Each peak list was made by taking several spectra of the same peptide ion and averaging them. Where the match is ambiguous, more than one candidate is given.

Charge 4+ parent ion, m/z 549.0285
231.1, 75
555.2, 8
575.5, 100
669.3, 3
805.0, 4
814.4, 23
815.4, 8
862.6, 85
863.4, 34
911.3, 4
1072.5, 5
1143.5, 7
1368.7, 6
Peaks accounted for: y7 at 814.4 | y9 +EE at 1072.5 | y10 +A at 1143.5 | y12 +PK at 1368.7 | y15 2+ +PEE at 862.6 | y15 3+ at 575.5 | b2 +TE at 231.1 | y14-H2O 2+ at 805.0 | y7 13C at 815.4
Proposed peptide: TEAPAPEEPKAEEPAKEELK (prob. 90%)
Elemental formula: C95H153N23O36; Theoretical neutral mass: 2192.0849 Da; Share of listed intensity explained: 87%; Bonds covered: 6 of 19; Residues the ladder does not order: T1-E2, A3-A5, P6-E8, P9-K10, P14-K20

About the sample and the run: Sample organism: Zea mays. Fragmentation was carried out by HCD. Fragment masses are of low resolution, good to about 0.5 m/z.